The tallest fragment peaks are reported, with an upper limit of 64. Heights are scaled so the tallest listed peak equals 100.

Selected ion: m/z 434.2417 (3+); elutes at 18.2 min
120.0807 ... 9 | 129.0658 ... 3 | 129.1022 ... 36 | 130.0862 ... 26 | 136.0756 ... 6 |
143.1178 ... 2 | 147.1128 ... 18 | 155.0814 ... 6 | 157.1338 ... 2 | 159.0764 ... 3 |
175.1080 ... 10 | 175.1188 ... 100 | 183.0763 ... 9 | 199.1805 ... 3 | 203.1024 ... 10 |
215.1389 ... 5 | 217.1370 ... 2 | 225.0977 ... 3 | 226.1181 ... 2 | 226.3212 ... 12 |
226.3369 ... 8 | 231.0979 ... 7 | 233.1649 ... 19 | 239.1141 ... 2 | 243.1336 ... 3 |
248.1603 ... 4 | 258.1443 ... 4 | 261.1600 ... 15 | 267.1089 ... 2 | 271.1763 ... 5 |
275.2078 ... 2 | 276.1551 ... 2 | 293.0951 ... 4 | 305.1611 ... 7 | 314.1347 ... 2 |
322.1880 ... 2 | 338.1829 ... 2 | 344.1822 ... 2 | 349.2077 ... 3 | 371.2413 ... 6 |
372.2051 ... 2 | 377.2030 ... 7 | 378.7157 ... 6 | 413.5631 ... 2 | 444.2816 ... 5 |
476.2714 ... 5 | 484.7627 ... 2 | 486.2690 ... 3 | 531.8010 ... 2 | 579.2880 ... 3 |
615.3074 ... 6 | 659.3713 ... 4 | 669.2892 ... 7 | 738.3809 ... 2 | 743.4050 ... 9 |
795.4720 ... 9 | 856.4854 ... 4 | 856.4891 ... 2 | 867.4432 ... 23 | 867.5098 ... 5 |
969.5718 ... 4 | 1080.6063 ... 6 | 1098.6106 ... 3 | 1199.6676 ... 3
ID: TTELIKEHTTK 0.99
PTMs: none | Chemical formula: C56H97N15O20 | Error: -0.1 ppm | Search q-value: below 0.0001 | From protein: 1-phosphatidylinositol 4,5-bisphosphate phosphodiesterase beta-1 (Plcb1, P10687) | Location: 941-951 | Taxon: Rattus norvegicus | Observed mass: 1299.703 Da | Order not shown by the fragments: none
Identified fragments:
* 129.10 = y1-H2O
* 130.09 = y1-NH3
* 147.11 = y1
* 175.11 = y3++
* 203.10 = b2
* 248.16 = y2
* 314.13 = b3-H2O
* 344.18 = internal-TEL
* 349.21 = y3
* 372.21 = y6++
* 486.27 = y4
* 615.31 = y5
* 743.41 = y6
* 856.49 = y7
* 969.57 = y8
* 1080.61 = y9-H2O
* 1098.61 = y9
* 1199.67 = y10

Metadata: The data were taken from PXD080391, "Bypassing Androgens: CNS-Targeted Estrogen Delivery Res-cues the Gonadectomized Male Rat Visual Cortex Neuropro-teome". Taxon: Rattus norvegicus. Conditions of this sample: strain: Brown Norway; material: visual cortex. Enzyme used for proteolysis: trypsin. Acquisition was done on Orbitrap Exploris 480.